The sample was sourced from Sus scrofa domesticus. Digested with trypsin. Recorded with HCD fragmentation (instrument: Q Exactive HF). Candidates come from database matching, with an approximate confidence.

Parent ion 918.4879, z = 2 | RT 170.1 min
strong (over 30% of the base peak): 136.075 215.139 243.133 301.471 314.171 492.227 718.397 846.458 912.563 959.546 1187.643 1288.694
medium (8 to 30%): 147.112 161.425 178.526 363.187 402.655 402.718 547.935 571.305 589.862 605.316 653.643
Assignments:
b(2)	243.133
b(3)	314.171
a(2)	215.139
y(11)	1288.694
y(8)	959.546
imm(Y)	136.075
y(10)	1187.643
y(7)	846.458
y(6)	718.397
y(4)	492.227
y(3)	363.187
y(5)	605.316
y(1)	147.112
Top hit: LEAAYTDLLQLLESEK
Conf.: 99%
Modifications: none | Theoretical neutral mass: 1834.9564 Da | Mass error: +2.6 ppm | Bonds covered: 11 of 15 | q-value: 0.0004 | Taxon: Sus scrofa | Neutral mass: 1834.961 Da | Stretches of unproven order: L1-E2, A4-Y5, D7-L8, S14-E15